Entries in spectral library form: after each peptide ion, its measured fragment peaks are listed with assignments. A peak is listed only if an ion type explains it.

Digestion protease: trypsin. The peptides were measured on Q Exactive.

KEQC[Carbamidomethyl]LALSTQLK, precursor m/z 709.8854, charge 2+
1290.664:500 = y11|1272.645:270 = b11|1159.571:453 = b10|
1144.603:351 = y10-NH3|1033.565:581 = y9|1031.505:268 = b9|
1014.492:90 = b9-NH3|1013.505:114 = b9-H2O|873.535:486 = y8|
843.434:661 = b7|760.452:999 = y7|730.348:644 = b6|
701.375:418 = p-NH3 2+|659.309:349 = b5|642.291:109 = b5-NH3|
576.332:941 = y5|572.314:177 = y10-H2O 2+|529.205:85 = b4-NH3|
489.301:404 = y4|402.176:67 = int. QC[Carbamidomethyl]L|388.253:199 = y3|
386.201:291 = b3|371.227:348 = y3-NH3|370.243:201 = y3-H2O|
368.190:283 = b3-H2O|345.157:69 = int. C[Carbamidomethyl]LA|317.143:189 = int. STQ|
299.135:74 = int. STQ-H2O|289.095:89 = int. QC[Carbamidomethyl]|260.195:888 = y2|
258.143:343 = b2|258.107:83 = int. EQ|242.184:208 = y2-H2O|
242.148:69 = int. QL|240.133:725 = b2-H2O|240.096:74 = int. EQ-H2O|
230.148:77 = a2|230.112:224 = int. TQ|212.102:74 = int. TQ-H2O|
201.122:231 = int. LS|173.127:202 = int. LS-CO
Posterior probability: 0.99

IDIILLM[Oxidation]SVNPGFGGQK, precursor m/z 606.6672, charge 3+
990.492:121 = y10|804.387:459 = y8|690.351:999 = y7|
681.454:95 = b6|593.304:150 = y6|568.365:243 = b5|
536.281:95 = y5|455.283:355 = b4|427.289:100 = a4|
389.213:140 = y4|374.206:83 = int. LLM[Oxidation]|345.678:79 = y7 2+|
342.198:664 = b3|340.257:81 = int. IIL|332.192:96 = y3|
261.126:131 = int. LM[Oxidation]|235.073:87 = int. M[Oxidation]S|229.117:569 = b2|
227.174:325 = int. II|217.063:69 = int. M[Oxidation]S-H2O|201.122:409 = a2|
199.179:430 = int. II-CO|187.106:54 = int. SV|169.095:58 = int. SV-H2O|
159.111:103 = int. SV-CO
Posterior probability: 0.99